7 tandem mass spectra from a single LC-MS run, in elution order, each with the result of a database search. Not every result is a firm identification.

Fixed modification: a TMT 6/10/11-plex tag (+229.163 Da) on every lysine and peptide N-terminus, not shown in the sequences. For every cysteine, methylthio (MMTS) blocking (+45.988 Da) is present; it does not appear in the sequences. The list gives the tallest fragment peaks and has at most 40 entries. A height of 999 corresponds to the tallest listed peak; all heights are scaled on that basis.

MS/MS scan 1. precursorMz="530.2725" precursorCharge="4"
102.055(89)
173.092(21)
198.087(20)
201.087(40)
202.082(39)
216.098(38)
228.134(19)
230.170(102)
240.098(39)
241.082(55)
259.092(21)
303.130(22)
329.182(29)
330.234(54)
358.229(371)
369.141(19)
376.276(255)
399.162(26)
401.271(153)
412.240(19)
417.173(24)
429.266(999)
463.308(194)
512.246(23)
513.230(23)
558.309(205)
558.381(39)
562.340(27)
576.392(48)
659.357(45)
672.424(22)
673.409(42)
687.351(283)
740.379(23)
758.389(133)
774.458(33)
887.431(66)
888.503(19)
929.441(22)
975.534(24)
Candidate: QAEEAEEQS(-h2o)NTNLSK
Probability correct: 60%
Runners-up: QAEEAEE(-h2o)QSNTNLSK [25%]; QAEEAEEQSNT(-h2o)NLSK [5%]
Same sequence; the site is what is uncertain.
Protein: Myosin-2 (Myh2, G3UW82); Neutral mass: 2117.061 Da
Matched peaks, taking the likeliest candidate: b2 (429.266); b1 (358.229); b4 (687.351); y1 (376.276); b3 (558.309); y2 (463.308); a2 (401.271); b5 (758.389); tag ion (230.170); imm(E) (102.055); b6 (887.431); int. EE-H2O (241.082); a1 (330.234); y3 (576.392); a4 (659.357); y4-NH3 (673.409); int. AE (201.087); y3-H2O (558.381); int. NT (216.098); y5-NH3 (774.458); int. TNL (329.182); int. S(-h2o)NTN (399.162); b5-H2O (740.379); y4-H2O (672.424); int. AE-CO (173.092); int. EE (259.092); int. QS(-h2o) (198.087); b2-NH3 (412.240); int. NL (228.134); y6-NH3 (888.503)

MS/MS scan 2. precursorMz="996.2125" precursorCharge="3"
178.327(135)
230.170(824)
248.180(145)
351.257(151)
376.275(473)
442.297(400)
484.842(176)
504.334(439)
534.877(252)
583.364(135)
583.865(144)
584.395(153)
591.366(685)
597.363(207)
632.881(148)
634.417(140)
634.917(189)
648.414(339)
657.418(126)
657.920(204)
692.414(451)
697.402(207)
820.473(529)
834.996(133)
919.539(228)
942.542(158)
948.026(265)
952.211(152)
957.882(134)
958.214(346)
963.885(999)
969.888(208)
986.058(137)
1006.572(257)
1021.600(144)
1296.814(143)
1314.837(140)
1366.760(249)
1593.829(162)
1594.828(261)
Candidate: KRAS(ph)LVAQ(deam)PSTSSQSVQTSGAK
Probability correct: 90%
Bond coverage: 10 of 21; Protein: SAYSvFN domain-containing protein 1 (Saysd1, Q8K190); Neutral mass: 2985.616 Da; Residues the ladder does not order: K1-V6, P9-Q14, G20-A21
Matched peaks: tag ion (230.170); y4 (591.366); y6 (820.473); y1 (376.275); y5 (692.414); y3 (504.334); b4-H3PO4++ (442.297); b8-H3PO4++ (648.414); y14 M+1 (1594.828); y8 (1006.572); y7 (919.539); b6++ (597.363); b8++ (697.402); y14 (1593.829); b7++ (632.881)

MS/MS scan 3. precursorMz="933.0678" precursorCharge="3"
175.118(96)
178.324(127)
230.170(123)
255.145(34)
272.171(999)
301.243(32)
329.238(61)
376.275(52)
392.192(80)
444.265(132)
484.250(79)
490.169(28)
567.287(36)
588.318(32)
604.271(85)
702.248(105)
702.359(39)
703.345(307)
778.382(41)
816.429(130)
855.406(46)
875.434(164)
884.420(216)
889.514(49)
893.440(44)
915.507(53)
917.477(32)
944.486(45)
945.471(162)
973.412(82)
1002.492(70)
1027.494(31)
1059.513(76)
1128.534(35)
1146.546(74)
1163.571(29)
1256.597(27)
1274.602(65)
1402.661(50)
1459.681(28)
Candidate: VDGSN(deam)LEGGSQQGPS(ph)TPPNT(ph)PDPR
Probability correct: 90%
Bond coverage: 16 of 23; Protein: Myozenin-2 (Myoz2, Q9JJW5); Neutral mass: 2796.182 Da; Residues the ladder does not order: G3-S4, P14-T16, P17-T20, P21-D22
Matched peaks: y2 (272.171); b5 (703.345); y8-H3PO4 (875.434); b7 (945.471); b2 (444.265); b6 (816.429); tag ion (230.170); int. PPNT(ph)PD (702.248); y1 (175.118); y8 (973.412); y4 (484.250); b9 (1059.513); b10 (1146.546); b8 (1002.492); b11 (1274.602); b1 (329.238); b12 (1402.661); y7-H3PO4 (778.382); y5-H3PO4 (567.287); b10-H2O (1128.534); y2-NH3 (255.145); a7 (917.477); b4 (588.318); a1 (301.243); b13 (1459.681); int. PPNT(ph) (490.169); b11-H2O (1256.597)

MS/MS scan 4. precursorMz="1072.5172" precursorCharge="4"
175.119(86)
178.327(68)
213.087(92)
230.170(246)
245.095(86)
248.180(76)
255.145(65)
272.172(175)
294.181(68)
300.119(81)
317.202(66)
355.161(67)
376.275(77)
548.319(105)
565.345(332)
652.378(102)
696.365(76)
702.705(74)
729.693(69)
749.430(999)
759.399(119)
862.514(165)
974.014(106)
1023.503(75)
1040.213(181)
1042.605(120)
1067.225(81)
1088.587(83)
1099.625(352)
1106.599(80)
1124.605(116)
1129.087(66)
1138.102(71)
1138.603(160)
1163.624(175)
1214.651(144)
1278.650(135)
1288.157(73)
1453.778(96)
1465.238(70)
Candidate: SPLRTS(ph)LSSLRSEHSNGTVAPDS(ph)PAADGPM(ox)LPSPPVPR as its M+1 isotope
Probability correct: 10%
Runners-up: SPLRTSLSSLRSEHS(ph)NGTVAPDS(ph)PAADGPM(ox)LPSPPVPR as its M+1 isotope [10%]; SPLRTSLSSLRS(ph)EHSNGTVAPDS(ph)PAADGPM(ox)LPSPPVPR as its M+1 isotope [5%]; SPLRT(ph)SLSSLRSEHSNGTVAPDS(ph)PAADGPM(ox)LPSPPVPR as its M+1 isotope [5%]
Same sequence; the site is what is uncertain.
Neutral mass: 4286.040 Da (M+1 peak)
Matched peaks, taking the likeliest candidate: y7 (749.430); y11-CH4SO (1099.625); y5 (565.345); tag ion (230.170); y11 (1163.624); y2 (272.172); y8 (862.514); y12-CH4SO (1214.651); y12 (1278.650); y10-CH4SO (1042.605); y15++ (759.399); y5-NH3 (548.319); y6 (652.378); y15-CH4SO (1453.778); int. PD (213.087); y1 (175.119); int. PM(ox) (245.095); y10-H2O (1088.587); y10 (1106.599); int. PPV (294.181); int. PAAD (355.161); b1 (317.202); y2-NH3 (255.145)

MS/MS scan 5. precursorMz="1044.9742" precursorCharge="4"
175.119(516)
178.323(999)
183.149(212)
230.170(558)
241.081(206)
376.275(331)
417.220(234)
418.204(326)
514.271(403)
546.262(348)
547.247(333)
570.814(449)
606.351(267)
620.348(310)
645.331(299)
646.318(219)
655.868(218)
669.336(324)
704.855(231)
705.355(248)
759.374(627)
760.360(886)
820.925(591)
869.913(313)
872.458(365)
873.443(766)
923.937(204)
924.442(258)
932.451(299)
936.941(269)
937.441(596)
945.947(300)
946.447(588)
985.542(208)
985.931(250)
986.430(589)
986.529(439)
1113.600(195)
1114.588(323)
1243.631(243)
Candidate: TES(ph)GPRTSLVASQDCTPLGSNM(ox)SDQEQLLNVENQR as its M+1 isotope
Probability correct: 15%
Runners-up: TESGPRTS(ph)LVASQDCTPLGSNM(ox)SDQEQLLNVENQR as its M+1 isotope [15%]; T(ph)ESGPRTSLVASQDCTPLGSNM(ox)SDQEQLLNVENQR as its M+1 isotope [15%]; TES(ph)GPRTSLVASQDCTPLGSNM(ox)SDQEQLLN(deam)VENQR [15%]
Neutral mass: 4175.868 Da (M+1 peak)
Matched peaks, taking the likeliest candidate: y6 (759.374); b6 (937.441); b14-H3PO4++ (820.925); b16-NH3++ (986.430); b16-H3PO4++ M+1 (946.447); tag ion (230.170); y1 (175.119); b9-H3PO4++ (570.814); b8-H3PO4++ (514.271); y7 (872.458); y4 (546.262); b10++ (669.336); b14++ (869.913); b10-H3PO4++ (620.348); b16-H3PO4++ (945.947); y5 (645.331); b16-H2O++ (985.931); b11++ M+1 (705.355); y3 (417.220); b11++ (704.855); b11-H3PO4++ (655.868); y8 (985.542); y9 (1113.600)

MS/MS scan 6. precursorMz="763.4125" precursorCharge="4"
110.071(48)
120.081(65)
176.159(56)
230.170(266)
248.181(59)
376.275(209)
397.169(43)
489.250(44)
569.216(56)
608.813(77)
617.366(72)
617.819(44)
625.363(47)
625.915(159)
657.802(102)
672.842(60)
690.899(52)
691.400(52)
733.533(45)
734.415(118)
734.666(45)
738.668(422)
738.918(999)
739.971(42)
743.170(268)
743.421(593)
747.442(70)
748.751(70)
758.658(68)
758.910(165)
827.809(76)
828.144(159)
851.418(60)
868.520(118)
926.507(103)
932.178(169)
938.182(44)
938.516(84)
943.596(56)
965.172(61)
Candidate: S(ph)GDGKSEDAGELDFSGLLKK as its M+1 isotope
Probability correct: 45%
Runners-up: SGDGKS(ph)EDAGELDFSGLLKK as its M+1 isotope [40%]
Same sequence; the site is what is uncertain.
Protein: Myosin-binding protein C, fast-type (Mybpc2, Q5XKE0); Neutral mass: 3049.621 Da (M+1 peak)
Matched peaks, taking the likeliest candidate: precursor-H3PO4++++ M+1 (738.918); precursor-H3PO4++++ (738.668); tag ion (230.170); y1 (376.275); precursor-NH3++++ (758.910); y7++ (625.915); y17+++ M+1 (828.144); y12++ (868.520); b8++ (657.802); b8-H3PO4++ (608.813); y17+++ (827.809); precursor-H2O++++ (758.658); imm(F) (120.081); b10-H3PO4++ (672.842); b13-H3PO4++ (851.418); b3 (569.216); y2 (733.533); b1 (397.169); y9++ (739.971)

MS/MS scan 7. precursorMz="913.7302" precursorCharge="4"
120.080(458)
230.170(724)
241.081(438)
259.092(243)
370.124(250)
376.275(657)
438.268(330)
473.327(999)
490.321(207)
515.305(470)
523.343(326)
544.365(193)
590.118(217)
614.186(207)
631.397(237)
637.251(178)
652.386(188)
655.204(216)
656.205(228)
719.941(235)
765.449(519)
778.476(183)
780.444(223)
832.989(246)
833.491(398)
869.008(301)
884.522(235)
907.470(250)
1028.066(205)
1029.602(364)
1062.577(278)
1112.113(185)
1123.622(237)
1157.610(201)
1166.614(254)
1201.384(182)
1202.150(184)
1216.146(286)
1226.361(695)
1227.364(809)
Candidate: FLFAGFPGTFSLQDKESVPSAS(ph)PAGTPK as its M+1 isotope
Probability correct: 35%
Runners-up: FLFAGFPGTFSLQ(deam)DKESVPS(ph)ASPAGTPK [15%]; FLFAGFPGTFSLQDKESVPS(ph)ASPAGTPK as its M+1 isotope [10%]
Neutral mass: 3650.892 Da (M+1 peak)
Matched peaks, taking the likeliest candidate: y2 (473.327); tag ion (230.170); y1 (376.275); b5 (765.449); imm(F) (120.080); y10-H3PO4 (1123.622); y4 (631.397); b2 (490.321); b17-NH3++ (1157.610)

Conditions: Origin (species): Mus musculus. Recorded for this sample: strain: C57BL/6J; material: quadriceps muscle; extract: TiO2 phosphopeptide enrichment (acetyl-lysine flow-through); sex: female; mixed groups: young, aged, aged + Corylin, pooled reference. Cleaved with trypsin. Note that the instrument was Orbitrap Fusion Lumos.